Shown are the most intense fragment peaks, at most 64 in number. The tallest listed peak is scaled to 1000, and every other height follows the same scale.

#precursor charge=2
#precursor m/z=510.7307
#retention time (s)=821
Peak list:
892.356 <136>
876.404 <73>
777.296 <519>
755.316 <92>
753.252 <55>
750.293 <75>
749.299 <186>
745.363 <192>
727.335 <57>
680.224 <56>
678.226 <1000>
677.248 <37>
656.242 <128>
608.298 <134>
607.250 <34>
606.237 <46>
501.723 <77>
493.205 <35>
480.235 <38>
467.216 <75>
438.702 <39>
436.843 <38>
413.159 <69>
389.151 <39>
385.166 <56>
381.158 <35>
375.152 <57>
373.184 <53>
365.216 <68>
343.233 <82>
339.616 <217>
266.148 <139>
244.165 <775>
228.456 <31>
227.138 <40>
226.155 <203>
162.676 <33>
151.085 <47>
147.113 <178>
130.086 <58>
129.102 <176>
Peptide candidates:
* SGMHQDVPK and a sodium ion in place of a proton (+21.982 Da), position not fixed by the fragments, probability 90%
Protein: Peptidyl-prolyl cis-trans isomerase B (ppiB, P23869)
Position in protein: 144-152
Taxon: Escherichia coli
Neutral mass: 1019.447 Da
Fragment annotation:
y1+ 147.113
y2+ 244.165
y3+ 343.233
y4+ 480.235
y5+ 608.298
y6+ 745.363
y6++ 373.184
y7+ 876.404
y7++ 438.702
y8++ 467.216
b4+ 413.159
b6+ 678.226
b6++ 339.616
b7+ 777.296
b7++ 389.151
y1-H2O+ 129.102
y1-NH3+ 130.086
y2-H2O+ 226.155
y2-NH3+ 227.138
a4+ 385.166
a7+ 749.299
parent-H2O++ 501.723

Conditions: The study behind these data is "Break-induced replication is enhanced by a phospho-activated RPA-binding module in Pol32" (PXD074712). Species in the dataset: Escherichia coli and Saccharomyces cerevisiae. Digested with trypsin. The instrument was Orbitrap Exploris 480, and the fragmentation method was HCD.